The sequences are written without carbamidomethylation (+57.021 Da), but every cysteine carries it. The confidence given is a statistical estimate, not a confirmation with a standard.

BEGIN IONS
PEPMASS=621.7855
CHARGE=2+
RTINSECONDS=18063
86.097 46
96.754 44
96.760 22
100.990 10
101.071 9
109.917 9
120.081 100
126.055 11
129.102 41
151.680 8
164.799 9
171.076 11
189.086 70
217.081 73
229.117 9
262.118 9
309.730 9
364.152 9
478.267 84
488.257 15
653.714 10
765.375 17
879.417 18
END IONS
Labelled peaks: y4 at 478.267 | y7 +DAT at 765.375 | y8 +N at 879.417 | b2 +SE at 217.081 | b3 +F at 364.152 | y1-18 at 129.102 | a2 at 189.086 | internal FN at 262.118 | Imm-F at 120.081
Candidate: SEFNDATPSFK
How sure: 0.90
Mass error: +0.0 ppm
Bond coverage: 4 of 10
Residues the ladder does not order: S1-E2, D5-T7, P8-K11

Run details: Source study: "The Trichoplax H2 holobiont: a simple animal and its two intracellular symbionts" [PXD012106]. The sample material stems from Trichoplax sp. H2. Conditions of this sample: material: whole animals. Proteins were subjected to digestion with trypsin. The measurements used Q Exactive as the mass spectrometer and HCD for fragmentation.